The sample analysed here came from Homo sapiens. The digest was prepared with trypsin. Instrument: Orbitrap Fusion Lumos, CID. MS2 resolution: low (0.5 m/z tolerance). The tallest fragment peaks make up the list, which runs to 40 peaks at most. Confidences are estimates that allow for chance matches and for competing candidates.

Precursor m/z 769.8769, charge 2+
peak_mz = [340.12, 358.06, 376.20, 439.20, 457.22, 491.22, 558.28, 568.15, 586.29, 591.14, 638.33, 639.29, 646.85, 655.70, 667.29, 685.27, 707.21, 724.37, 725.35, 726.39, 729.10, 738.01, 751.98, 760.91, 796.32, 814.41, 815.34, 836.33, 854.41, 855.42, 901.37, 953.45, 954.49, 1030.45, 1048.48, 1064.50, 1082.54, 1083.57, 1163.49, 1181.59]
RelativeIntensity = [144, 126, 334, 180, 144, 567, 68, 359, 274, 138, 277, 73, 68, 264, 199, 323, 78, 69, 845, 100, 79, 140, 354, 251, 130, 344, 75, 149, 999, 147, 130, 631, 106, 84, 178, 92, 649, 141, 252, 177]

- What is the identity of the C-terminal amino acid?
  K, that is, lysine.

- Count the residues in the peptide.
  11 residues.

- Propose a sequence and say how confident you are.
  EVEVEVESM(ox)DK(tmt)
Confidence: secure, 99%

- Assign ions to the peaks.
  376.20 is y1; 491.22 is y2; 638.33 is y3; 725.35 is y4; 854.41 is y5; 953.45 is y6; 1082.54 is y7; 1181.59 is y8; 358.06 is b3; 457.22 is b4; 586.29 is b5; 685.27 is b6; 814.41 is b7; 901.37 is b8; 1048.48 is b9; 1163.49 is b10; 836.33 is y5-H2O; 1064.50 is y7-H2O; 646.85 is y9-H2O++; 340.12 is b3-H2O; 439.20 is b4-H2O; 667.29 is b6-H2O; 796.32 is b7-H2O; 1030.45 is b9-H2O; 558.28 is a5; 760.91 is prec-H2O++; 639.29 is y3 13C; 726.39 is y4 13C; 815.34 is b7 13C; 855.42 is y5 13C; 954.49 is y6 13C; 1083.57 is y7 13C

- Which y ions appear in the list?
  y1, y2, y3, y4, y5, y6, y7 and y8.

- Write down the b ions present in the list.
  b3, b4, b5, b6, b7, b8, b9 and b10.

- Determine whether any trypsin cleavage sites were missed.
  No missed cleavages.

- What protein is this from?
  Staphylococcal nuclease domain-containing protein 1 (SND1, Q7KZF4), residues 593 to 603.